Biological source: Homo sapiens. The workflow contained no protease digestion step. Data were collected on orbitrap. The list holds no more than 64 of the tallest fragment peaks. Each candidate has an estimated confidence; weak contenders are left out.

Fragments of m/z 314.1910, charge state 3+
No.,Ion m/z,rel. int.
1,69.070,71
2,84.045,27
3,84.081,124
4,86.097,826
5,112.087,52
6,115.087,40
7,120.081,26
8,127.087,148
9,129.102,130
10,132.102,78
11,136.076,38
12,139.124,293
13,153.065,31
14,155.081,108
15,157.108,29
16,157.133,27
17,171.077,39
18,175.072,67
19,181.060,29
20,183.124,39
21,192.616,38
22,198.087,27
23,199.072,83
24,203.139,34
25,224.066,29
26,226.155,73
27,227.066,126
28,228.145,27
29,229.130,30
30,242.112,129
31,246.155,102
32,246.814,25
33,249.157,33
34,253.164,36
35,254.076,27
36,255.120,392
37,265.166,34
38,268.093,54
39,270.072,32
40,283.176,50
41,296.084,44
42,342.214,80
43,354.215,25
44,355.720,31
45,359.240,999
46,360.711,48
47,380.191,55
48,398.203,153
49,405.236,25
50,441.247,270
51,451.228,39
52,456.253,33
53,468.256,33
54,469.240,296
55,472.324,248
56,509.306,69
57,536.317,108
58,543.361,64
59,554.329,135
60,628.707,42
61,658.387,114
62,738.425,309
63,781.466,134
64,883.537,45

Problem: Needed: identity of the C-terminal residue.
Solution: Leucine or isoleucine, L/I.

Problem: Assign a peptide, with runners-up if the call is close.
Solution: GPKDAIRAL
Posterior probability: 0.99

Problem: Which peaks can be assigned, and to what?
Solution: 84.08 = imm. K-NH3, 86.10 = imm. L/I, 112.09 = imm. R-NH3, 127.09 = a2, 132.10 = y1, 155.08 = b2, 203.14 = y2, 226.16 = internal PK, 228.15 = internal RA, 265.17 = b3-H2O, 283.18 = b3, 342.21 = y3-NH3, 359.24 = y3, 360.71 = b7-H2O^2, 380.19 = b4-H2O, 398.20 = b4, 405.24 = b8^2, 441.25 = a5, 451.23 = b5-H2O, 456.25 = internal DAIR, 469.24 = b5, 472.32 = y4, 543.36 = y5, 658.39 = y6, 738.43 = b7, 883.54 = y8

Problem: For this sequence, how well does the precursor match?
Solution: By calculation the m/z is 314.1907, which means an error of +1.1 ppm.

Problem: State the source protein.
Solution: TOM1-like protein 2 (TOM1L2, Q6ZVM7), residues 46 to 54.

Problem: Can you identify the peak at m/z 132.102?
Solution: That peak, m/z 132.102, is y1: the last residue (L), charge 1+.

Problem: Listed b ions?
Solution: b2, b3, b4, b5, b7 and b8.